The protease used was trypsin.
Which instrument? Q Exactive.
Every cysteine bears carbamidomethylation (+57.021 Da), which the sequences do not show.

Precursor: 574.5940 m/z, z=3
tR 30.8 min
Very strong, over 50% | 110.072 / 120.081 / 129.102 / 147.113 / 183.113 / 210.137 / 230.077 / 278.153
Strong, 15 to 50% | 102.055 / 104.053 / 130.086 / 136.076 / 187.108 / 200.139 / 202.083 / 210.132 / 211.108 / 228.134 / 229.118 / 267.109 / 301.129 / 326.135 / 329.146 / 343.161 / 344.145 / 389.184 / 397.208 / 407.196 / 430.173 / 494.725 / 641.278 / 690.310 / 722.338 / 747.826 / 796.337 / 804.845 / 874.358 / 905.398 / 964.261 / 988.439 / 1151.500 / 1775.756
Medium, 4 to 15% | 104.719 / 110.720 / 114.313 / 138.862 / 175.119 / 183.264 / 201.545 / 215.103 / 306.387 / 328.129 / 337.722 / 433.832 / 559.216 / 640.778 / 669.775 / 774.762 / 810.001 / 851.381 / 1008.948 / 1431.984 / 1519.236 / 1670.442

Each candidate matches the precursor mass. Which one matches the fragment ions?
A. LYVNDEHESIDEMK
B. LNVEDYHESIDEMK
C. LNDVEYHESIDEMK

C fits best. The matched b and y ions number 8 for A, 11 for B and 14 for C.

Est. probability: 99%
Assigned peaks:
* 147.11 = y1
* 278.15 = y2
* 407.20 = y3
* 722.34 = y6
* 851.38 = y7
* 988.44 = y8
* 494.73 = y8²⁺
* 1151.50 = y9
* 640.78 = y10²⁺
* 690.31 = y11²⁺
* 747.83 = y12²⁺
* 804.85 = y13²⁺
* 228.13 = b2
* 343.16 = b3
* 129.10 = y1-H2O
* 130.09 = y1-NH3
* 389.18 = y3-H2O
* 796.34 = y13-NH3²⁺
* 211.11 = b2-NH3
* 326.14 = b3-NH3
* 200.14 = a2
* 187.11 = internal-DV-CO
* 202.08 = internal-ND-CO
* 215.10 = internal-DV
* 229.12 = internal-VE
* 230.08 = internal-ND
* 267.11 = internal-HE
* 301.13 = internal-YH
* 329.15 = internal-NDV
* 344.15 = internal-DVE
* 430.17 = internal-EYH
* 559.22 = internal-EYHE
* 102.06 = Imm-E
* 104.05 = Imm-M
* 110.07 = Imm-H
* 136.08 = Imm-Y
* 641.28 = y10²⁺+i